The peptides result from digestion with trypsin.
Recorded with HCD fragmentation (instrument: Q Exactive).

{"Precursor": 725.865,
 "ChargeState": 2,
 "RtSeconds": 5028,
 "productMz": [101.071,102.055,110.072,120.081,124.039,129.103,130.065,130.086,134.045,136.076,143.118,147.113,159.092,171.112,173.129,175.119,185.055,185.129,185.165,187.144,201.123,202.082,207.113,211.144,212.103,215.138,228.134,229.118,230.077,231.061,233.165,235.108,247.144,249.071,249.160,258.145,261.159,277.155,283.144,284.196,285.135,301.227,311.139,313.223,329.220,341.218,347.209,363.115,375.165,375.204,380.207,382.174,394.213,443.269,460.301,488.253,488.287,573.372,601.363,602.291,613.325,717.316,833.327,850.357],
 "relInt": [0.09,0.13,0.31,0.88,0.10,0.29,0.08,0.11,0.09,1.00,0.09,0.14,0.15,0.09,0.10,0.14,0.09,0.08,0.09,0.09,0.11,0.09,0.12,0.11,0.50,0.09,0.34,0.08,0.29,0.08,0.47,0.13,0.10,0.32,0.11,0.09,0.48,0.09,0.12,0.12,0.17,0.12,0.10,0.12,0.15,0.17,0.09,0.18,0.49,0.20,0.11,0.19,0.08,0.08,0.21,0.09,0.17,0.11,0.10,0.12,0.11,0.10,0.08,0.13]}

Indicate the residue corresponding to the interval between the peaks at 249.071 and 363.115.
It works out to 114.044, which fits asparagine (N) (residue mass 114.043).

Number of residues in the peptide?
The peptide has 13 residues.

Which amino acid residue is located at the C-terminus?
Residue: aspartate (D).

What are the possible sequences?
{"IFIGGLPNYLNDD": "99%"}

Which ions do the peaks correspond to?
136.076 -> imm Y | 120.081 -> imm F | 375.165 -> PNY internal | 261.159 -> b2 | 233.165 -> a2 | 228.134 -> IGG internal | 249.071 -> y2 | 375.204 -> FIGG internal | 363.115 -> y3 | 341.218 -> IGGL internal | 488.287 -> b5 | 850.357 -> y7 | 602.291 -> PNYLN internal | 717.316 -> PNYLND internal | 488.253 -> LPNY internal | 134.045 -> y1 | 231.061 -> y2-H2O | 833.327 -> y7-NH3

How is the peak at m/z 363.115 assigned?
At m/z 363.115: y3, corresponding to the last 3 residues (NDD), charge 1+.

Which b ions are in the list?
b2 and b5.